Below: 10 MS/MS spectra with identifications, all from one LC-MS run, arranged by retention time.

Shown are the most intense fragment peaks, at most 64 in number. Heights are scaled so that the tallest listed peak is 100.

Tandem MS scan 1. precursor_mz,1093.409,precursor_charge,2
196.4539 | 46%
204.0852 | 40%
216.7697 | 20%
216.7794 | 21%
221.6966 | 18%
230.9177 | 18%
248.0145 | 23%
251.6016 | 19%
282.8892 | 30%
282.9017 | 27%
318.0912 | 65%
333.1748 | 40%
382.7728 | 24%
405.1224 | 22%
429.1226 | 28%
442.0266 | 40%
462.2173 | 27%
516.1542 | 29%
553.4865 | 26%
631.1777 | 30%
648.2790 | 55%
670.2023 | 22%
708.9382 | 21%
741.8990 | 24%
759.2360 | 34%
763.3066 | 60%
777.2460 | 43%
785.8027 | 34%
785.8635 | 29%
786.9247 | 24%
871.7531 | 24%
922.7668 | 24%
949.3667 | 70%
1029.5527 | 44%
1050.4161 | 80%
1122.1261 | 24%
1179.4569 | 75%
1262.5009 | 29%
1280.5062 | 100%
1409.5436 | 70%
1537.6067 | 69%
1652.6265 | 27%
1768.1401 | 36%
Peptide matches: {"SDDSEDGAETETGEDGEEGEK": 0.99}
Bond coverage: 13 of 20
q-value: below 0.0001
From protein: Cleavage and polyadenylation specificity factor subunit 1 (CPSF1, A0A671UN50)
Neutral mass: 2184.803 Da
Order not fixed by the main ion series: S1-D3, G7-A8, G13-E14, G16-E17, G19-K21
What each peak is: 318.0912 b3 | 333.1748 y3 | 405.1224 b4 | 462.2173 y4 | 516.1542 b5-H2O | 631.1777 b6-H2O | 648.2790 y6 | 759.2360 b8-H2O | 763.3066 y7 | 777.2460 b8 | 949.3667 y9 | 1050.4161 y10 | 1179.4569 y11 | 1262.5009 y12-H2O | 1280.5062 y12 | 1409.5436 y13 | 1537.6067 y15 | 1652.6265 y16

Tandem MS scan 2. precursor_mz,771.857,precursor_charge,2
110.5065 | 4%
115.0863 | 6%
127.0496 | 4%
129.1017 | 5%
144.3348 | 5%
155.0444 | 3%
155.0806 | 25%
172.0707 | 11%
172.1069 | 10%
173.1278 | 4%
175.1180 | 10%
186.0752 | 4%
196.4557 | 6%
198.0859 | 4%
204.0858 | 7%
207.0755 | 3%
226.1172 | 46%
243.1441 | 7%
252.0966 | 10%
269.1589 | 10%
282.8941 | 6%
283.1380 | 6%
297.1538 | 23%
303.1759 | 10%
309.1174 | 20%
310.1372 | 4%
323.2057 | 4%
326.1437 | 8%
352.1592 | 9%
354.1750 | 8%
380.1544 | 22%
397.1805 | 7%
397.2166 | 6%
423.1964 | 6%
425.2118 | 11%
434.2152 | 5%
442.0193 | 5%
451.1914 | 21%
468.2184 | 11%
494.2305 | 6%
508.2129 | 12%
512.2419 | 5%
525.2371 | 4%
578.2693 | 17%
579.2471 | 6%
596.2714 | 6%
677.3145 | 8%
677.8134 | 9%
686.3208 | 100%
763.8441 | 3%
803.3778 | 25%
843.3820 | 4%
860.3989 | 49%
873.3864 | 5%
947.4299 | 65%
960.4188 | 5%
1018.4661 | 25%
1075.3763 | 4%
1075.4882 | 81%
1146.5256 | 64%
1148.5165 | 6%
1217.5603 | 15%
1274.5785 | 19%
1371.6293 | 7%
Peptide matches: {"GNPGAAGASGPQGSMGAR": 0.95}
Bond coverage: 13 of 17
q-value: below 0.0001
From protein: Collagen, type I, alpha 2 (COL1A2, A0A671TPX8)
Neutral mass: 1541.699 Da
Order not fixed by the main ion series: G1-N2, P11-Q12, G13-S14, G16-A17
What each peak is: 155.0444 b2-NH3 | 155.0806 PG internal | 172.0707 b2 | 175.1180 y1 | 226.1172 PQ internal | 252.0966 b3-NH3 | 283.1380 GPQ internal | 297.1538 PGAA internal | 303.1759 y3 | 309.1174 b4-NH3 | 326.1437 b4 | 354.1750 PGAAG internal | 380.1544 b5-NH3 | 397.1805 b5 | 425.2118 PGAAGA internal | 434.2152 y4 | 451.1914 b6-NH3 | 468.2184 b6 | 508.2129 b7-NH3 | 525.2371 b7 | 578.2693 y6 | 579.2471 b8-NH3 | 596.2714 b8 | 677.3145 y16-H2O++ | 677.8134 y16-NH3++ | 686.3208 y16++ | 803.3778 y8 | 860.3989 y9 | 947.4299 y10 | 1018.4661 y11 | 1075.4882 y12 | 1146.5256 y13 | 1217.5603 y14 | 1274.5785 y15 | 1371.6293 y16

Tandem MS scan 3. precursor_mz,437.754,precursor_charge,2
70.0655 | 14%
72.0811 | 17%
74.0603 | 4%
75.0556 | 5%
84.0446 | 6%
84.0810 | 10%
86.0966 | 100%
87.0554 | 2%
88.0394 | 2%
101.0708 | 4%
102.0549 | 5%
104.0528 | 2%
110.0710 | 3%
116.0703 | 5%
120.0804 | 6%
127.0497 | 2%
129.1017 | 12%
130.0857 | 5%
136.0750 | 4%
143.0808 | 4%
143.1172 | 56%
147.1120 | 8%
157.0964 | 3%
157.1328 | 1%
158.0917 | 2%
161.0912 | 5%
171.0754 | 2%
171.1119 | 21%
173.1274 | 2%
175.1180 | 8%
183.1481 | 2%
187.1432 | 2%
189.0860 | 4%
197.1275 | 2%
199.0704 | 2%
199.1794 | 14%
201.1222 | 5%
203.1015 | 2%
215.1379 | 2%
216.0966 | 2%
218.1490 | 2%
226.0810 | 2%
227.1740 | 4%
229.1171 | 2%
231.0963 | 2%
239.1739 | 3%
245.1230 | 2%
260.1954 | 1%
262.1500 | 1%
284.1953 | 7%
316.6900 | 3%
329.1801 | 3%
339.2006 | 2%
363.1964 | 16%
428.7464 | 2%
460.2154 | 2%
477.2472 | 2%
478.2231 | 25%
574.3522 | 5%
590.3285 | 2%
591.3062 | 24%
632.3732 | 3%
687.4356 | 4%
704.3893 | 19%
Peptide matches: {"GILLDTSR": 0.99}
Bond coverage: 6 of 7
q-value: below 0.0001
Neutral mass: 873.493 Da
Order not fixed by the main ion series: G1-I2
What each peak is: 74.0603 Imm-T | 86.0966 Imm-L/I | 88.0394 Imm-D | 143.1172 a2 | 158.0917 y1-NH3 | 161.0912 TS-CO internal | 171.0754 TS-H2O internal | 171.1119 b2 | 175.1180 y1 | 189.0860 TS internal | 199.1794 IL-CO internal | 201.1222 LD-CO internal | 227.1740 IL internal | 229.1171 LD internal | 245.1230 y2-NH3 | 262.1500 y2 | 284.1953 b3 | 363.1964 y3 | 428.7464 precursor-H2O++ | 460.2154 y4-H2O | 478.2231 y4 | 591.3062 y5 | 704.3893 y6

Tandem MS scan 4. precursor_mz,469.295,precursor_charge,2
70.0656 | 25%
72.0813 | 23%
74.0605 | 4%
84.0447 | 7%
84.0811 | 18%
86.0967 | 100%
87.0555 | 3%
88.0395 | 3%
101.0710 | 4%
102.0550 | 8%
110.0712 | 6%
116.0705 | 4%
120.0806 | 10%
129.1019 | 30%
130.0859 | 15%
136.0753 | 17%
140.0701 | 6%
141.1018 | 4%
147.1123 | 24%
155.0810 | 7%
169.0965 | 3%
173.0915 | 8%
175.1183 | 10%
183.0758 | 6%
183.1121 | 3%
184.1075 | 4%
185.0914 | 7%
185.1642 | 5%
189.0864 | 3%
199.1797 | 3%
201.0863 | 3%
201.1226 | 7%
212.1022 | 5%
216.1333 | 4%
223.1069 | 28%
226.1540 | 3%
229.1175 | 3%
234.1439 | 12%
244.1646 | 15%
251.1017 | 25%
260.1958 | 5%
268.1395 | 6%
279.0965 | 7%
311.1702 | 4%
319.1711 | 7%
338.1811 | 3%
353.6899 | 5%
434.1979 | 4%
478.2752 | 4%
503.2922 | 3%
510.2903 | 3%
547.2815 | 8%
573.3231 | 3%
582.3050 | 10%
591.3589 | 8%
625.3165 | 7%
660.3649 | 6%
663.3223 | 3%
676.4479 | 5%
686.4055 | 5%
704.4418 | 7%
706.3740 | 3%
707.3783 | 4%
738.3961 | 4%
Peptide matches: {"[Gln->pyro-Glu]-QRPILLSK": 0.99}
Bond coverage: 5 of 7
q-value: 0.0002
From protein: Hypoxia up-regulated protein 1 (HYOU1, A0A671VD86)
Neutral mass: 936.575 Da
Order not fixed by the main ion series: Q1-R2, P3-I4
What each peak is: 70.0656 Imm-P | 84.0447 a1 | 84.0811 Imm-K-NH3 | 86.0967 Imm-L/I | 101.0710 Imm-Q | 129.1019 y1-H2O | 130.0859 y1-NH3 | 147.1123 y1 | 216.1333 y2-H2O | 234.1439 y2 | 268.1395 b2 | 478.2752 b4 | 591.3589 b5 | 676.4479 a6 | 704.4418 b6

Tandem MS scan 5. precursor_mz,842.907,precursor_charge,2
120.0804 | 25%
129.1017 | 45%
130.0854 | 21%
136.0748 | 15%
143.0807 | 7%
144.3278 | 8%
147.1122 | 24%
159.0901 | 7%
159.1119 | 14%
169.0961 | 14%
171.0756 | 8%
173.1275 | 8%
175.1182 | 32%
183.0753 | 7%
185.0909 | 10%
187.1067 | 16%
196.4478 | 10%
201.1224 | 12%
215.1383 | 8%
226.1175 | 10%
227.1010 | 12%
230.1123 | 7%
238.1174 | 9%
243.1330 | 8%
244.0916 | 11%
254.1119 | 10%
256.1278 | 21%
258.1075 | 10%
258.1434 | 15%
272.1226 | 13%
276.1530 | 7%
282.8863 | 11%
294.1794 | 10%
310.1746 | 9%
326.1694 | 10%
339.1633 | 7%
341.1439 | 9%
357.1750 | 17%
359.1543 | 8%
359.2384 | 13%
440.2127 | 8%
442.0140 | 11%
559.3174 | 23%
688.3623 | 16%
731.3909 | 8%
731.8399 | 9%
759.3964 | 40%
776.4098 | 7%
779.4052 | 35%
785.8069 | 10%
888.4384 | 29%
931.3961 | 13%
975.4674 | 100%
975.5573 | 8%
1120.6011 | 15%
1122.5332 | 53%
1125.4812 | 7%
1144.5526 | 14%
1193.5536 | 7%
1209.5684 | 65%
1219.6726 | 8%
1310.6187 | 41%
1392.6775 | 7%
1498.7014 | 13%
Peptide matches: {"VSSTTSFSEAEAEALR": 0.99}
Bond coverage: 11 of 15
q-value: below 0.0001
From protein: tRNA (guanine(37)-N1)-methyltransferase (TRMT5, A0A671WLF5)
Neutral mass: 1683.799 Da
Order not fixed by the main ion series: V1-S2, S3-T4, A12-E13, A14-L15
What each peak is: 120.0804 Imm-F | 159.1119 a2 | 169.0961 b2-H2O | 175.1182 y1 | 187.1067 b2 | 254.1119 AEA-H2O internal | 256.1278 b3-H2O | 272.1226 AEA internal | 357.1750 b4-H2O | 359.2384 y3 | 559.3174 y5 | 688.3623 y6 | 759.3964 y7 | 888.4384 y8 | 975.4674 y9 | 1122.5332 y10 | 1209.5684 y11 | 1310.6187 y12 | 1498.7014 y14

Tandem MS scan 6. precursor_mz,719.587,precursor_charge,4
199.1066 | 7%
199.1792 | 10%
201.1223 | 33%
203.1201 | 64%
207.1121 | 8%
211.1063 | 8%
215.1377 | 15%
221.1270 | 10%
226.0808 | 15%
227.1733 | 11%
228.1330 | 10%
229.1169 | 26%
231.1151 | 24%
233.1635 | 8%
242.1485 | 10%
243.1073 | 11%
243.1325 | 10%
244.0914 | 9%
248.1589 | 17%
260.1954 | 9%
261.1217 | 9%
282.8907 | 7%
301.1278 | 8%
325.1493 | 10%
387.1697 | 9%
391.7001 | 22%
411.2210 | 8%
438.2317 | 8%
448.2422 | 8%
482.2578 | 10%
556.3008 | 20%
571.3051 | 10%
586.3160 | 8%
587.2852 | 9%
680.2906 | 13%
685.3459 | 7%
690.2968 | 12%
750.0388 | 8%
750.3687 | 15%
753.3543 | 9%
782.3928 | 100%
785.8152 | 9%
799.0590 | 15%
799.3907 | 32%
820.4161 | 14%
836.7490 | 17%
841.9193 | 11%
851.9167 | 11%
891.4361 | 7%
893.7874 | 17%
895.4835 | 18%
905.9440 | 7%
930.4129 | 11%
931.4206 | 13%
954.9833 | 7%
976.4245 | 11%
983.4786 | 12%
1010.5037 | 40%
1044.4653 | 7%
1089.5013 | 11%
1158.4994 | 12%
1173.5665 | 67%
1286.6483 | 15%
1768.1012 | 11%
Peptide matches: {"VMADGEQKVEMENQIYDIPEHLMR": 0.90}
Bond coverage: 8 of 23
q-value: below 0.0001
From protein: Hexokinase-2 (hk2, A0A671Y8X4)
Neutral mass: 2874.319 Da
Order not fixed by the main ion series: V1-M2, A3-Q14, H21-R24
What each peak is: 203.1201 a2 | 226.0808 EN-H2O internal | 229.1169 y5+++ | 231.1151 b2 | 242.1485 QI internal | 243.1073 NQ internal | 244.0914 EN internal | 391.7001 y6++ | 448.2422 y7++ | 556.3008 y4 | 587.2852 y9++ | 685.3459 y5 | 782.3928 y6 | 895.4835 y7 | 1010.5037 y8 | 1173.5665 y9 | 1286.6483 y10
Looks chimeric with: VTEQLIEAINNGDFEAYTK [z=3] - 201.1223 b2 | 248.1589 y2 | 411.2210 y3 | 482.2578 y4 | 571.3051 b5 | 930.4129 y8 | 1158.4994 y10

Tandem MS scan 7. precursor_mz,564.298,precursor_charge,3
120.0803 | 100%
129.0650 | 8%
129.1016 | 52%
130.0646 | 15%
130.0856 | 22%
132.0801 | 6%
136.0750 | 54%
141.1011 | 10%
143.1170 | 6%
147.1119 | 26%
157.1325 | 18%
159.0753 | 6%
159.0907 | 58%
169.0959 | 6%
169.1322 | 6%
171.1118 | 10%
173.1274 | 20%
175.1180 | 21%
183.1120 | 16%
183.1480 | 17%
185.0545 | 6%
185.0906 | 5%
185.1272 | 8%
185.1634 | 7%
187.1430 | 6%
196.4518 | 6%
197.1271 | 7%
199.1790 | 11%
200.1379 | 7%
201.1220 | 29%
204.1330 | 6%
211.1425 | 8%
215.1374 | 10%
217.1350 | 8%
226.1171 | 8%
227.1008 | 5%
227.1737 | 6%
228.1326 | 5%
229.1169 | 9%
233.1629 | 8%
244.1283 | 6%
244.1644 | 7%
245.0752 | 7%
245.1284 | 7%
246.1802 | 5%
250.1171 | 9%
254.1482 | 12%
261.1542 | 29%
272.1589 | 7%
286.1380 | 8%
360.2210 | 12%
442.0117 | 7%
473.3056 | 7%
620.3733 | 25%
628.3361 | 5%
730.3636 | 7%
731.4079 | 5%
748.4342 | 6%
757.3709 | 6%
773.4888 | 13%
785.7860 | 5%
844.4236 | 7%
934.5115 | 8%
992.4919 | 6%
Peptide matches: {"LSALDEQWQFLVNK": 0.99}
Bond coverage: 9 of 13
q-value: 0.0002
From protein: Spectrin alpha chain, non-erythrocytic 1 (SPTAN1, A0A671Y1K4)
Neutral mass: 1689.872 Da
Order not fixed by the main ion series: L1-S2, L4-Q7
What each peak is: 120.0803 Imm-F | 129.1016 y1-H2O | 130.0856 y1-NH3 | 147.1119 y1 | 157.1325 AL-CO internal | 159.0753 SA internal | 159.0907 Imm-W | 173.1274 a2 | 183.1120 b2-H2O | 185.1272 AL internal | 201.1220 b2 | 229.1169 LD internal | 244.1283 y2-NH3 | 244.1644 a3 | 245.0752 DE internal | 254.1482 b3-H2O | 261.1542 y2 | 272.1589 b3 | 360.2210 y3 | 473.3056 y4 | 620.3733 y5 | 731.4079 y6-NH3 | 748.4342 y6 | 757.3709 b7 | 934.5115 y7

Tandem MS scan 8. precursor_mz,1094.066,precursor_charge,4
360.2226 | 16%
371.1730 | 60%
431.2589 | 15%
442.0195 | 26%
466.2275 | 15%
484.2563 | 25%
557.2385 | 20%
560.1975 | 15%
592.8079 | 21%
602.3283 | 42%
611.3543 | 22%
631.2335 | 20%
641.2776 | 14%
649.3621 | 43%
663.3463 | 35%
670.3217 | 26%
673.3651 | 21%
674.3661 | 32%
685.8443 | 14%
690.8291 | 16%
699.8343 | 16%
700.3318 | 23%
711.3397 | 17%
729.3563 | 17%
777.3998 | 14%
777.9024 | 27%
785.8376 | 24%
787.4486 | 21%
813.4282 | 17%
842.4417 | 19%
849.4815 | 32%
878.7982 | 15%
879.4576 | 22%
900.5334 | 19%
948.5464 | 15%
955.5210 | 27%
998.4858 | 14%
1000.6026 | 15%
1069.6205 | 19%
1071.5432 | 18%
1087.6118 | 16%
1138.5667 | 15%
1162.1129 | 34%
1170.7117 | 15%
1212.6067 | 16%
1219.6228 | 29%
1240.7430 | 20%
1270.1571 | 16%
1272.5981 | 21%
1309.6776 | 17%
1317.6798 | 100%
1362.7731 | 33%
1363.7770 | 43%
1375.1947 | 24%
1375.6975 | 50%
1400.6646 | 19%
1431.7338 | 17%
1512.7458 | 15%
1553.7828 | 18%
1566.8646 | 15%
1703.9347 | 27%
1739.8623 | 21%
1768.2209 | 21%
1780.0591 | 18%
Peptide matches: {"GEPC[Carbamidomethyl]ILTDKPTWIIDPVDGTTNFVHGFPFVAVSIAFAVNK": 0.90}
Bond coverage: 17 of 39
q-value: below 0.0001
From protein: Inositol-1-monophosphatase (LOC115570187, A0A671WEN1)
Neutral mass: 4372.235 Da
Order not fixed by the main ion series: G1-I5, T7-T11, P16-V17, G19-V24, G26-F27, P28-A31, S33-I34, A35-F36, V38-K40
What each peak is: 360.2226 y3 | 371.1730 PC[Carbamidomethyl]I internal | 431.2589 y4 | 484.2563 PC[Carbamidomethyl]IL internal | 557.2385 b5 | 611.3543 PTWII internal | 649.3621 y6 | 670.3217 b6 | 690.8291 b12-H2O++ | 699.8343 b12++ | 700.3318 PC[Carbamidomethyl]ILTD internal | 813.4282 y23+++ | 849.4815 y8 | 878.7982 y25+++ | 948.5464 y9 | 1162.1129 y22++ | 1212.6067 b11 | 1219.6228 y23++ | 1317.6798 y25++ | 1362.7731 y13 | 1363.7770 y13 iso1 | 1375.1947 y26++ | 1375.6975 y26++ iso1 | 1431.7338 y27++ | 1566.8646 y15 | 1703.9347 y16 | 1739.8623 b15

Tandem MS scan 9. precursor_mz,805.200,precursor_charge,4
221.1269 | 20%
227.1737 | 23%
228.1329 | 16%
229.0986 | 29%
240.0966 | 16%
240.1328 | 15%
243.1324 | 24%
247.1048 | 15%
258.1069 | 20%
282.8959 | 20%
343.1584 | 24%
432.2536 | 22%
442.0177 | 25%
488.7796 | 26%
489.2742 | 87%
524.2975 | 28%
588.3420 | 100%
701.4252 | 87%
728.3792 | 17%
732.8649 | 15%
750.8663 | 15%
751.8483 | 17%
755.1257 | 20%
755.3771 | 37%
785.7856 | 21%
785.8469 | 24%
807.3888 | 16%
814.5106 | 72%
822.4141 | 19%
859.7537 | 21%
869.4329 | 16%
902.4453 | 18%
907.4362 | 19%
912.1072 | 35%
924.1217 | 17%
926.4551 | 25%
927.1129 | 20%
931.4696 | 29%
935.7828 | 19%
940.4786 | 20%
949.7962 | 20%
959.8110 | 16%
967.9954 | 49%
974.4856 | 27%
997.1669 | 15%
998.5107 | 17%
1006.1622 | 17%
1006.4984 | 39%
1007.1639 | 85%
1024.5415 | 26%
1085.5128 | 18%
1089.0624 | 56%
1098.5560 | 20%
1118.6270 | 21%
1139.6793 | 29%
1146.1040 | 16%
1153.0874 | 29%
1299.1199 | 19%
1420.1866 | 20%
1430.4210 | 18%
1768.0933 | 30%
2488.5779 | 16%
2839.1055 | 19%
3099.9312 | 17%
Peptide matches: {"VPRPVQDALAAAEMKLDEIEQVILVGGSIR": 0.90}
Bond coverage: 12 of 29
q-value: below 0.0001
From protein: Hypoxia up-regulated protein 1 (HYOU1, A0A671VD86)
Neutral mass: 3216.771 Da
Order not fixed by the main ion series: V1-L9, A12-E18, G27-R30
What each peak is: 343.1584 VQD internal | 432.2536 y4 | 488.7796 b9++ | 489.2742 y5 | 524.2975 b10++ | 588.3420 y6 | 701.4252 y7 | 814.5106 y8 | 967.9954 b18++ | 1024.5415 b19++ | 1089.0624 b20++ | 1118.6270 b11 | 1153.0874 b21++

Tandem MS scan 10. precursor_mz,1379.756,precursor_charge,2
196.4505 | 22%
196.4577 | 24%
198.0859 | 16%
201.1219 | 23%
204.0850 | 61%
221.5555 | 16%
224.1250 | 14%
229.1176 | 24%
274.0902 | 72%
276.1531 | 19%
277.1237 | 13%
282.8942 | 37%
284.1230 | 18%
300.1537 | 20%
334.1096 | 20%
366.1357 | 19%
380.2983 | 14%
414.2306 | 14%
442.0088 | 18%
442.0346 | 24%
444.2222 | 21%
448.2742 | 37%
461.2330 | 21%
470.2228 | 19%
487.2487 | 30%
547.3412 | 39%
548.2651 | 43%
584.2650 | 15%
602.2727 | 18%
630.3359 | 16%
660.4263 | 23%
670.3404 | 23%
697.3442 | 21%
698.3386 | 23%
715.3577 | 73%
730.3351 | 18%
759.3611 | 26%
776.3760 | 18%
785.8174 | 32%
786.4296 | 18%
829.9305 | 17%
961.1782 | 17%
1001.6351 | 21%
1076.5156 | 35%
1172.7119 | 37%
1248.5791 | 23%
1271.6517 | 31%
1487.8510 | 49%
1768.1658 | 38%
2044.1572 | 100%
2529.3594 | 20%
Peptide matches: {"DIATSNLPAFQLSDIATNLLIVTLSK": 0.90}
Bond coverage: 9 of 25
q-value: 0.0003
From protein: Leucine rich pentatricopeptide repeat containing (LRPPRC, A0A671YBL8)
Neutral mass: 2757.497 Da
Order not fixed by the main ion series: D1-I2, T4-N6, P8-L12, S13-I15, A16-L20, T23-K26
What each peak is: 201.1219 a2 | 229.1176 b2 | 300.1537 b3 | 444.2222 PAFQ internal | 448.2742 y4 | 470.2228 b5-H2O | 547.3412 y5 | 584.2650 b6-H2O | 602.2727 b6 | 660.4263 y6 | 697.3442 b7-H2O | 698.3386 b7-NH3 | 715.3577 b7 | 1172.7119 y11 | 1271.6517 b12 | 1487.8510 y14 | 2044.1572 y19

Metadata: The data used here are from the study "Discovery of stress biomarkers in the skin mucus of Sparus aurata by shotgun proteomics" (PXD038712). Sample: Sparus aurata. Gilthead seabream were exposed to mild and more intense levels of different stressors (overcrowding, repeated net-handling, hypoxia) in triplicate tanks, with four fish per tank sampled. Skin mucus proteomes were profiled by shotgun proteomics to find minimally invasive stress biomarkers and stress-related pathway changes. Conditions of this sample: material: skin mucus; treatment: hypoxia. Protease: trypsin. Measurements were performed with Q Exactive as the instrument.